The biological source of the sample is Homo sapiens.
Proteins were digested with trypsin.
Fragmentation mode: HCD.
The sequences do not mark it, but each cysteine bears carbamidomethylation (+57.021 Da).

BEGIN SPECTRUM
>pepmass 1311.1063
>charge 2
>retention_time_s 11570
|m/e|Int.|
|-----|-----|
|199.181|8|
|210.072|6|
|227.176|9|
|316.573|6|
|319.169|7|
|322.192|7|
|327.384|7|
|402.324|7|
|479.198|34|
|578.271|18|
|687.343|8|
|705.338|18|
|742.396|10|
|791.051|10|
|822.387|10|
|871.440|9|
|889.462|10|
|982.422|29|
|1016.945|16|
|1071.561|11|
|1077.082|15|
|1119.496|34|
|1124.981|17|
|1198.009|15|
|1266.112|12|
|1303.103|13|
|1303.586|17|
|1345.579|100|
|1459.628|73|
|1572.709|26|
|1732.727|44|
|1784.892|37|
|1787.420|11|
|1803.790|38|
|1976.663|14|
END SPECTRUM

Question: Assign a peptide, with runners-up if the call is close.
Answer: ILFTDDIACINPEHCMLVCGSR (very high)

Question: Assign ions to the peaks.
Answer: a2 at 199.18; b2 at 227.18; y3 at 319.17; y4 at 479.20; y5 at 578.27; b6-H2O at 687.34; b6 at 705.34; y7 at 822.39; b8-H2O at 871.44; b8 at 889.46; y8 at 982.42; y9 at 1119.50; y20^2+ at 1198.01; y11 at 1345.58; y12 at 1459.63; y13 at 1572.71; y14 at 1732.73; y15 at 1803.79

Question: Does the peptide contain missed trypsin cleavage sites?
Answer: No missed cleavages.

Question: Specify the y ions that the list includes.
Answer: y3, y4, y5, y7, y8, y9, y11, y12, y13, y14, y15 and y20.